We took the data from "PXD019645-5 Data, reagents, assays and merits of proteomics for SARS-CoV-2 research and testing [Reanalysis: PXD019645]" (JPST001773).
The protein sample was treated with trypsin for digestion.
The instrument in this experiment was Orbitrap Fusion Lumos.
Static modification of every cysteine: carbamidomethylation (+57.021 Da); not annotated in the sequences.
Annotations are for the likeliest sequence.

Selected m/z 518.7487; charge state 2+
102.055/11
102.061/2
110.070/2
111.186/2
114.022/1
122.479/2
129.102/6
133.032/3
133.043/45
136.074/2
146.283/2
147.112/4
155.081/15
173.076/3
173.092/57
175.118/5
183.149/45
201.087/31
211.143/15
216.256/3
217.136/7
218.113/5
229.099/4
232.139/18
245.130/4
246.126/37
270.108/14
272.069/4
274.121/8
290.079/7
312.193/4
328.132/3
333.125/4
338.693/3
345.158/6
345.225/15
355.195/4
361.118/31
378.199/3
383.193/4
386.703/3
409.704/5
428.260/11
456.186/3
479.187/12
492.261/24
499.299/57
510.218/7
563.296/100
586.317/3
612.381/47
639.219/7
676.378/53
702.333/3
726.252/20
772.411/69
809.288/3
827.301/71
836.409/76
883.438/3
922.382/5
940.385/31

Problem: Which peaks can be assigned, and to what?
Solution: 175.118 (y1 +R); 232.139 (y2 +G); 345.225 (y3 +L); 492.261 (y4 +M[Oxidation]); 563.296 (y5 +A); 676.378 (y6 +L); 338.693 (y6^2+); 836.409 (y7 +C); 201.087 (b2 +AE); 361.118 (b3 +C); 428.260 (y4-CH4SO); 499.299 (y5-CH4SO); 612.381 (y6-CH4SO); 772.411 (y7-CH4SO); 456.186 (b4-H2O); 173.092 (a2); 333.125 (a3); 246.126 (int(CL-CO)); 272.069 (int(EC-H2O)); 274.121 (int(CL)); 290.079 (int(EC)); 345.158 (int(CLA)); 102.055 (imm. E); 133.043 (imm. C(cam))

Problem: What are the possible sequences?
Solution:
1. AECLAM[Oxidation]LGR: 99%

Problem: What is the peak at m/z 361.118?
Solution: The identity of the m/z 361.118 peak is b3: the first 3 residues (AEC), charge 1+.

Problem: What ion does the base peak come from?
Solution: The peak at m/z 563.296 is the ion y5, which here means the last 5 residues (AMLGR), charge 1+.

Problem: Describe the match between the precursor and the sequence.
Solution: Theoretical m/z = 518.7493, thus error = -1.2 ppm.

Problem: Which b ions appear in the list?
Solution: b2 and b3.